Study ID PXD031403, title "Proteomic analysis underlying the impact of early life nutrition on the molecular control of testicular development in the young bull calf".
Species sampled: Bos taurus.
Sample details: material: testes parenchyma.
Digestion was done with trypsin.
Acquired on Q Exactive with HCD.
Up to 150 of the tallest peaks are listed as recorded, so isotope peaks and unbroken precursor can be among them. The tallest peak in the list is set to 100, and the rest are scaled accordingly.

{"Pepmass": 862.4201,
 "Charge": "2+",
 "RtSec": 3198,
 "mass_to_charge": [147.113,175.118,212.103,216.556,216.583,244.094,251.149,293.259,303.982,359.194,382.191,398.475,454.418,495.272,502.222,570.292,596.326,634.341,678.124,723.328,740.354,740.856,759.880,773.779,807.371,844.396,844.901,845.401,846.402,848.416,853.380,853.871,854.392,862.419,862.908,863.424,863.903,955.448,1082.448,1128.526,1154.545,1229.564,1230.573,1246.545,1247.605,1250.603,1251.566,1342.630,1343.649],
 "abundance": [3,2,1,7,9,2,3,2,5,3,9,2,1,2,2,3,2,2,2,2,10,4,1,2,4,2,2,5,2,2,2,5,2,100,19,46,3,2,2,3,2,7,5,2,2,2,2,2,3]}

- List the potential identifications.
  LMHLTSDELNPNPDK [confident, 99%]

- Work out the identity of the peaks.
  147.11 is y1, 359.19 is y3, 382.19 is b3, 495.27 is b4, 570.29 is y5, 596.33 is b5, 723.33 is b13-NH3^2, 740.35 is y13^2, 740.86 is y13^2 isotope, 862.42 is prec^2, 1128.53 is y10, 1154.55 is b10, 1229.56 is y11, 1230.57 is y11 isotope, 1342.63 is y12

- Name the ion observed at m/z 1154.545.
  The signal at m/z 1154.545 is annotated b10: the first 10 residues (LMHLTSDELN), charge 1+.

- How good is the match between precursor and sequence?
  Compared with the calculated m/z (862.4196), the error amounts to +0.6 ppm.